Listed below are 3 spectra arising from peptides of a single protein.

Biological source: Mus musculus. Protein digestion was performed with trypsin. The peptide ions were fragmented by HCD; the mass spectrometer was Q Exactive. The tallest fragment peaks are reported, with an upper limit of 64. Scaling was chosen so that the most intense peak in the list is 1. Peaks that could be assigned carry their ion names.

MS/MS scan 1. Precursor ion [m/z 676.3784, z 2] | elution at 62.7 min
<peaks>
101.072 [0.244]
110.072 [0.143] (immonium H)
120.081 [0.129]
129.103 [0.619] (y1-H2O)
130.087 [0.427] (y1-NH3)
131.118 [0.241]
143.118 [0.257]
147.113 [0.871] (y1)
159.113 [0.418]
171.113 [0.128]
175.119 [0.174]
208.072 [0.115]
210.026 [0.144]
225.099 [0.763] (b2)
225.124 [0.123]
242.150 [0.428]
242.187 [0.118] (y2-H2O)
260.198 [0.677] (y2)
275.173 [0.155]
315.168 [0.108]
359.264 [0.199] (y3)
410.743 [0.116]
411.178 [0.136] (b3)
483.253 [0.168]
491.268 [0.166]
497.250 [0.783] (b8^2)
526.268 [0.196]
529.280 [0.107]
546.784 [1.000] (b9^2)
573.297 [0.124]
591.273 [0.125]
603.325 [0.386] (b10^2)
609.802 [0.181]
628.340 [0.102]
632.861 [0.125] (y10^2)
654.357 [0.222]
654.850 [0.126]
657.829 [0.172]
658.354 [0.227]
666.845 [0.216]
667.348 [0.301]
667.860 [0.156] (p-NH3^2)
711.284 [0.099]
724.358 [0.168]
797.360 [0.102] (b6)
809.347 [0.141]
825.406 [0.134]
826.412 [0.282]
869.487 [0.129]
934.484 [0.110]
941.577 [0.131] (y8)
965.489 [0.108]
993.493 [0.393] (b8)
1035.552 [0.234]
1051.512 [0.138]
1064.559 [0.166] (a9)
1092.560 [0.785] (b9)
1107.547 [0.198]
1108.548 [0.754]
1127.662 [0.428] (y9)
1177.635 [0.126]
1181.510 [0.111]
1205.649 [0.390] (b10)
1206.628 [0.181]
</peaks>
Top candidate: SHWERTPVVLK (very high)

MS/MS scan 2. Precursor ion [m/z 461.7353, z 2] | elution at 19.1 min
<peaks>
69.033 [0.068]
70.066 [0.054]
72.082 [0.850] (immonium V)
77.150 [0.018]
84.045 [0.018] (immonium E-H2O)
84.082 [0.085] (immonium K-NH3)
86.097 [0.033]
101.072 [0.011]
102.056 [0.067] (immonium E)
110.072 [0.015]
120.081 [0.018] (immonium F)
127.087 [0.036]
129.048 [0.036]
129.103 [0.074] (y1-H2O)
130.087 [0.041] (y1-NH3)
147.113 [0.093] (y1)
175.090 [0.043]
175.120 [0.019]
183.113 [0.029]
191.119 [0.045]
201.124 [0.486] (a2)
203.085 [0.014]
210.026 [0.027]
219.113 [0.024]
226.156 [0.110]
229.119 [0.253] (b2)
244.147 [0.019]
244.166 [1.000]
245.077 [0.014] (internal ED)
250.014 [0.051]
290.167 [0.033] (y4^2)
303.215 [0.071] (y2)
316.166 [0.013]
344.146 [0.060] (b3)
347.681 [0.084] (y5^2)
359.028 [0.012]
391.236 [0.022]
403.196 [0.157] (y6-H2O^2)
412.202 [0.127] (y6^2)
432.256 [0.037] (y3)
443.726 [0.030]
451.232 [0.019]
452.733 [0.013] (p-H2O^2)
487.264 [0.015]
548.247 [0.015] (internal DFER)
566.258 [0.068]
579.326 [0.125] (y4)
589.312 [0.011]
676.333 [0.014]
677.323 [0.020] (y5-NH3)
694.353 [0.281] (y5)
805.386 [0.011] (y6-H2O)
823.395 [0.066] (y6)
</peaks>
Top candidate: VEDFERK (very high)

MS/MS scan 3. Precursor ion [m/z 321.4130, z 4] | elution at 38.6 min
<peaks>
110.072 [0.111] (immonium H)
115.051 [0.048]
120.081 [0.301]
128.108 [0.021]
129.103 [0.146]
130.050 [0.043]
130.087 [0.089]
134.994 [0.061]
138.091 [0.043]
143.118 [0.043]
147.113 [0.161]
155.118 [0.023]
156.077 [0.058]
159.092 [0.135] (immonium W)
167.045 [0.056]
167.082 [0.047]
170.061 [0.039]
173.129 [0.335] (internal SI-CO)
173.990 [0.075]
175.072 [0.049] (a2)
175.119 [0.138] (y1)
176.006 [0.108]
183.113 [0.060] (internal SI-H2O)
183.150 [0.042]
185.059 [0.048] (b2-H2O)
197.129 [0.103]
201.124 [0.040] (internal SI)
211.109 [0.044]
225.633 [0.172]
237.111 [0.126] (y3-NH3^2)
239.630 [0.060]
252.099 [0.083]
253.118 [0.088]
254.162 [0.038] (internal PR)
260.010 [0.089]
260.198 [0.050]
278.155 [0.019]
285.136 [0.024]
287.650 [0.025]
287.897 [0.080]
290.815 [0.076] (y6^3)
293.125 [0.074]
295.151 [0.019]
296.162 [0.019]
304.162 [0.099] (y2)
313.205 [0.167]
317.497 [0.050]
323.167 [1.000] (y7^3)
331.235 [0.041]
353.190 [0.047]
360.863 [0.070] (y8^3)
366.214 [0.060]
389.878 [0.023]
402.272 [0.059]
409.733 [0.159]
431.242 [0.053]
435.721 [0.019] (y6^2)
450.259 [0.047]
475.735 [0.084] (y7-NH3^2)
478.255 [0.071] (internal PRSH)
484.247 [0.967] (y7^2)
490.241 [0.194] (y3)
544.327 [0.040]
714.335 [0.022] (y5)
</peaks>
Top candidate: DSIPRSHWER (very high)

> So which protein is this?
Ectonucleoside triphosphate diphosphohydrolase 5 (Entpd5, Q9WUZ9).

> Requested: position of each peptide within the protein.
DSIPRSHWER (112-121), SHWERTPVVLK (117-127), VEDFERK (351-357).

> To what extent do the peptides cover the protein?
Residue count: 23 covered of 427 total (5%).